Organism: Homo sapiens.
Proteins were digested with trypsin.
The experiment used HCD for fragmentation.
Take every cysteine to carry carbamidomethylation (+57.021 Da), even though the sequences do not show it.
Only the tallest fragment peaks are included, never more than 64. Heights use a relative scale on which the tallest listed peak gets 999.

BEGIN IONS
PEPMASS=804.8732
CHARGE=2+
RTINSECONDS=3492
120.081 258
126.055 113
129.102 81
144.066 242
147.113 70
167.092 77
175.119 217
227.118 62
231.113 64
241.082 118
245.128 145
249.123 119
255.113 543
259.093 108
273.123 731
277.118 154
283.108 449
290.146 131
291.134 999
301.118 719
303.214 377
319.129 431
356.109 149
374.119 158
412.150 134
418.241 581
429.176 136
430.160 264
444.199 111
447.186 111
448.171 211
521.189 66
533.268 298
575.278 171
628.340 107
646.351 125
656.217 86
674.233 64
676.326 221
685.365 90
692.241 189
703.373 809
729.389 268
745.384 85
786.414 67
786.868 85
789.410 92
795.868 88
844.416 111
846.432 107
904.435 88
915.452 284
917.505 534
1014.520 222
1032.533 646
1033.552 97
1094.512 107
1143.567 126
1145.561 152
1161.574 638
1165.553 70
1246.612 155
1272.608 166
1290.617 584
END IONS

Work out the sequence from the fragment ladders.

The precursor at m/z 804.8732, charge 2+, has a neutral mass of 1607.732 Da.

y ladder (C-terminus first), start = water + proton (19.018):
y1 147.113: +128.095 = K
y2 303.214: +156.101 = R
y3 418.241: +115.027 = D
y4 533.268: +115.027 = D
y5 646.351: +113.083 = L/I
y6 703.373: +57.022 = G
y8 917.505: +214.132 = tentatively L/I + T, order unknown
y9 1032.533: +115.028 = D
y10 1161.574: +129.041 = E
y11 1290.617: +129.043 = E
Going from the last y ion to the whole peptide (MH+): 318.12 = a stretch that the mass alone does not identify

Take a proton (1.007) as the start and read the b series from the N-terminus:
b 319.129: +318.122 = a stretch that the mass alone does not identify
b 448.171: +129.042 = E
b 692.241: +244.070 = tentatively D + E, or M(+15.99) + P, order unknown

Result: [gap 318.122]EED[gap 214.132]GLDDRK, incomplete where a mass is shown. Mass does not tell L from I, so L stands for either.

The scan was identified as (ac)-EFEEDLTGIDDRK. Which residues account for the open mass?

(ac)-EF weighs 318.122, for the gap of 318.122.
LT weighs 214.132, for the gap of 214.132.
The whole peptide comes to 1607.731 Da, against 1607.732 measured.

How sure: 0.99
Peak labels:
  120.081 F immonium
  129.102 y1-H2O
  144.066 a1
  147.113 y1
  241.082 internal EE-H2O
  249.123 internal FE-CO
  259.093 internal EE
  277.118 internal FE
  291.134 a2
  301.118 b2-H2O
  303.214 y2
  319.129 b2
  356.109 internal EED-H2O
  374.119 internal EED
  418.241 y3
  430.160 b3-H2O
  448.171 b3
  521.189 internal FEED
  533.268 y4
  628.340 y5-H2O
  646.351 y5
  674.233 b5-H2O
  685.365 y6-H2O
  692.241 b5
  703.373 y6
  786.414 y7-H2O
  795.868 precursor-H2O++
  917.505 y8
  1014.520 y9-H2O
  1032.533 y9
  1143.567 y10-H2O
  1161.574 y10
  1272.608 y11-H2O
  1290.617 y11